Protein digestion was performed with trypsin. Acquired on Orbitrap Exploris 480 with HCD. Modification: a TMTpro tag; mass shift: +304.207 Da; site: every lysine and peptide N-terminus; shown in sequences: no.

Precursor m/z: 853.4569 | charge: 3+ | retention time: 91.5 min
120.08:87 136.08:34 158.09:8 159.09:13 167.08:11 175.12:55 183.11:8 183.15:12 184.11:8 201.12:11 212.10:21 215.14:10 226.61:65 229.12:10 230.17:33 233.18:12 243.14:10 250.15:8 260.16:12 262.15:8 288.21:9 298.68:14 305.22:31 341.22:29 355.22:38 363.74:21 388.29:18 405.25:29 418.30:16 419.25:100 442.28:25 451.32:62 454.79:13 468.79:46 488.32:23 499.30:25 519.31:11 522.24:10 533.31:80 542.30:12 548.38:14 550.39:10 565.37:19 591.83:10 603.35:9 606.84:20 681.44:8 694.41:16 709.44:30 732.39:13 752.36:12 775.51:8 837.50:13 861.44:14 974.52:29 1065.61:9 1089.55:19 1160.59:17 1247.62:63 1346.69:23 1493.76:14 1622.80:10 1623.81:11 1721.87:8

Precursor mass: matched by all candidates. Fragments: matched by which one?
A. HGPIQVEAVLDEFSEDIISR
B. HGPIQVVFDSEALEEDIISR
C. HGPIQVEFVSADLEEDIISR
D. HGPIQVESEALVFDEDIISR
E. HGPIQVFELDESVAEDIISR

HGPIQVEFVSADLEEDIISR, choice C. b and y ions that find a matching peak: 20 for A, 18 for B, 26 for C, 20 for D and 19 for E.

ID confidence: 0.99
Annotation: 175.12 y1, 262.15 y2, 488.32 y4, 603.35 y5, 732.39 y6, 861.44 y7, 974.52 y8, 1089.55 y9, 1160.59 y10, 1247.62 y11, 1346.69 y12, 1493.76 y13, 1622.80 y14, 1721.87 y15, 442.28 b1, 499.30 b2, 250.15 b2^2, 298.68 b3^2, 709.44 b4, 355.22 b4^2, 837.50 b5, 419.25 b5^2, 468.79 b6^2, 1065.61 b7, 533.31 b7^2, 606.84 b8^2, 158.09 y1-17, 681.44 a4, 183.11 int IS-18, 201.12 int IS, 215.14 int LE-28, 229.12 int VE, 243.14 int LE, 120.08 imm(F), 305.22 whole tag, 1623.81 y14 iso1